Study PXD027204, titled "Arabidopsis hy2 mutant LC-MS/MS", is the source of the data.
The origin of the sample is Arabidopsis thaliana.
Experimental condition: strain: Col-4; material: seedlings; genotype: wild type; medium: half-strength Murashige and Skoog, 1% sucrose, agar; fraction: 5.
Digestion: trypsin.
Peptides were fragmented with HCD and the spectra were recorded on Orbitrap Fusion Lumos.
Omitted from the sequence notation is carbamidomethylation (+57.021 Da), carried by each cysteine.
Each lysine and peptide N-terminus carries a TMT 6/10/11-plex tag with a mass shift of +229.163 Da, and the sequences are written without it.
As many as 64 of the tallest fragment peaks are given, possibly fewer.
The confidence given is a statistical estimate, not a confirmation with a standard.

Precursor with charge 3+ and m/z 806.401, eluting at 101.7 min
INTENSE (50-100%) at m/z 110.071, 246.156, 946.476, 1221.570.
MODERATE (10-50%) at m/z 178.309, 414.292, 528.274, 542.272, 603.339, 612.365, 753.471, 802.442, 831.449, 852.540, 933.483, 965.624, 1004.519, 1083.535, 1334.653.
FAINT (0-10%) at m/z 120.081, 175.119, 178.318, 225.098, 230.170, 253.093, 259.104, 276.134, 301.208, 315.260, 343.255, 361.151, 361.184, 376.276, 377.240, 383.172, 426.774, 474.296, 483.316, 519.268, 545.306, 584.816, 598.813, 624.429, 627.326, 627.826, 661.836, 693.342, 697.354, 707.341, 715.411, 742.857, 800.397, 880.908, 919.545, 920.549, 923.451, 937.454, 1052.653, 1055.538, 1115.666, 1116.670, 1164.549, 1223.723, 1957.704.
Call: IMEIDDHIGCAMSGLIADAR, probability 99%
Backbone bonds with an ion: 16 of 19 | Measured neutral mass: 2416.181 Da | Order not shown by the fragments: I4-D5, G14-L15, I16-A17
Explained peaks: imm H at 110.071, y(1) at 175.119, internal-DH-CO at 225.098, whole tag at 230.170, y(2) at 246.156, internal-DH at 253.093, a(1) at 315.260, b(1) at 343.255, y(3) at 361.184, b(2) at 474.296, y(5)-NH3 at 528.274, b(7)^2 at 542.272, y(5) at 545.306, b(8)^2 at 598.813, b(3) at 603.339, b(9)^2 at 627.326, b(9)^2 iso1 at 627.826, b(10)^2 at 707.341, y(7) at 715.411, b(11)^2 at 742.857, precursor-H2O^3 at 800.397, y(8) at 802.442, b(5) at 831.449, y(9) at 933.483, b(6) at 946.476, y(10) at 1004.519, a(7) at 1055.538, b(7) at 1083.535, y(11) at 1164.549, y(12) at 1221.570, y(13) at 1334.653